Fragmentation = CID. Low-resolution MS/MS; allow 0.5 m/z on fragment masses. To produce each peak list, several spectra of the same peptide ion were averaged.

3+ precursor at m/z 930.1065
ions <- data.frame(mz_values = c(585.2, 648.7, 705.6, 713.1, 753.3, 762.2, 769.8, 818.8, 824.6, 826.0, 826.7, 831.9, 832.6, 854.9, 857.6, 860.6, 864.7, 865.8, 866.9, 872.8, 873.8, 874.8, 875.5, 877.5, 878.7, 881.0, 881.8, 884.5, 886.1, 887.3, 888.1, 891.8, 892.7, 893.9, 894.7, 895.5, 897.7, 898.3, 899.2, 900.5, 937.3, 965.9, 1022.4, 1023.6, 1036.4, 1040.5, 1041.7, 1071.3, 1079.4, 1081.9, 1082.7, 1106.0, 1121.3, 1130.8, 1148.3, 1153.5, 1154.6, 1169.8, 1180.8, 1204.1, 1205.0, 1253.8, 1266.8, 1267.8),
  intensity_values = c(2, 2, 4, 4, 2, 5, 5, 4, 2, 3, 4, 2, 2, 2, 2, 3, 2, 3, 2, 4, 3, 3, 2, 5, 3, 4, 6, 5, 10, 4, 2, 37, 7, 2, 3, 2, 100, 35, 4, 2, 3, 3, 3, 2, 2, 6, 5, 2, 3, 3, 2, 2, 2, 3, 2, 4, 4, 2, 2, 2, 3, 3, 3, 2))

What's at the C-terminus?
Lysine (K).

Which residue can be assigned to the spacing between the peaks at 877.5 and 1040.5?
Taking the difference yields 163.0, in agreement with tyrosine (Y), residue mass 163.1.

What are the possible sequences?
- RKS(+79.97)NNEIEENDIILYNDNHIHK, 99%

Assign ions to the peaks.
{"713.1": "b12-H3PO4²⁺", "824.6": "b7-H3PO4", "826.0": "b14-H3PO4²⁺", "877.5": "y7", "897.7": "prec-H3PO4³⁺", "1040.5": "y8", "1041.7": "y8 M+1", "1266.8": "y10"}

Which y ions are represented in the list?
y7, y8 and y10.